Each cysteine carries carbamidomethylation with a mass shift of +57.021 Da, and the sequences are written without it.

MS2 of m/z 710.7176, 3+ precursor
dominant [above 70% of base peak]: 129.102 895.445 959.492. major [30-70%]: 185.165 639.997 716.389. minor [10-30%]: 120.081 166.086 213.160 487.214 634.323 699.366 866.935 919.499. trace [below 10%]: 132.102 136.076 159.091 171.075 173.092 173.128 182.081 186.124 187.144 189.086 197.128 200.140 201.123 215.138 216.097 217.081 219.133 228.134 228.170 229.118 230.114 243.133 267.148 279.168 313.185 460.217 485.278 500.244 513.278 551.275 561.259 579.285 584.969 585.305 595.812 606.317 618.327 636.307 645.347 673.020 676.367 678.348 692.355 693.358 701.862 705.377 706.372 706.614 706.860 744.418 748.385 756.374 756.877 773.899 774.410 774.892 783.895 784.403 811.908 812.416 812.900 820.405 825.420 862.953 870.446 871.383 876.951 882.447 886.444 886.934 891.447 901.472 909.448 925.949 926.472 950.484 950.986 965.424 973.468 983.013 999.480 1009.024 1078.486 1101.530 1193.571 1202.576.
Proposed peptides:
1. LVKGGEDLRQDQRVEQLF	very strong
Explained intensity: 58% | Bond coverage: 9 of 17 | Protein: DNA-dependent protein kinase catalytic subunit (PRKDC, P78527) | Taxon: Homo sapiens | Precursor neutral mass: 2129.131 Da
Interpreted peaks: 120.081: imm. F, 166.086: y1, 185.165: a2, 186.124: internal KG, 201.123: internal DL-CO, 213.160: b2, 228.170: internal VK, 229.118: internal DL, 279.168: y2, 513.278: internal DLRQ, 606.317: b11^2, 639.997: y16^3, 673.020: y17^3, 699.366: b7, 716.389: y11^2, 773.899: y12^2, 774.410: y6-NH3, 866.935: y14^2, 886.444: y15-H2O^2, 886.934: y15-NH3^2, 895.445: y15^2, 919.499: y7, 950.484: y16-H2O^2, 950.986: y16-NH3^2, 959.492: y16^2, 1009.024: y17^2

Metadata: The origin of the sample is Homo sapiens. Anti-HA immunoprecipitation from HEK 293T cells; S-trap digestion with chymotrypsin, reduction and alkylation, Oasis HLB cleanup; nanoAcquity nanoLC on Q Exactive Plus, DDA Top10; Proteome Discoverer search for arginine methylation. Conditions of this sample: strain: HEK 293T; extract: chymotrypsin digest. Proteolytic enzyme: chymotrypsin. Fragmentation was carried out by HCD.